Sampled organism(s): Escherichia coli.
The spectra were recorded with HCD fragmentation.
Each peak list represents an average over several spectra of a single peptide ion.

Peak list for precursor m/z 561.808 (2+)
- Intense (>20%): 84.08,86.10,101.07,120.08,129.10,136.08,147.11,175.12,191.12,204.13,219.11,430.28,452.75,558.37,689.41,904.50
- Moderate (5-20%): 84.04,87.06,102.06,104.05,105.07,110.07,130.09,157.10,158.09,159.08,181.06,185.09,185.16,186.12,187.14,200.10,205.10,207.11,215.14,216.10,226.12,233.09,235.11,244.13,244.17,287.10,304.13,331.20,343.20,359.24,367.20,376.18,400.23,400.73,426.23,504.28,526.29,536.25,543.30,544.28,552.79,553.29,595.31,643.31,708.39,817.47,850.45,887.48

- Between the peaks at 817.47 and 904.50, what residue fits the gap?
  The gap comes to 87.03. The residue that fits is serine (S), residue mass 87.03.

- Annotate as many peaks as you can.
  84.04 -> Imm-Q-NH3, 84.08 -> Imm-K-NH3, 86.10 -> Imm-L/I, 101.07 -> Imm-Q, 104.05 -> Imm-M, 120.08 -> Imm-F, 158.09 -> y1-NH3, 175.12 -> y1, 191.12 -> a2, 207.11 -> internal FS-CO, 216.10 -> internal SQ, 219.11 -> b2, 235.11 -> internal FS, 359.24 -> y3, 400.73 -> y7-NH3²⁺, 430.28 -> y4, 452.75 -> y8²⁺, 526.29 -> y9²⁺, 553.29 -> precursor-NH3²⁺, 558.37 -> y5, 689.41 -> y6, 817.47 -> y7, 887.48 -> y8-NH3, 904.50 -> y8

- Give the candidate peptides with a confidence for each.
  AFSQMKAAIR, 0.99

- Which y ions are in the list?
  y1, y3, y4, y5, y6, y7, y8 and y9.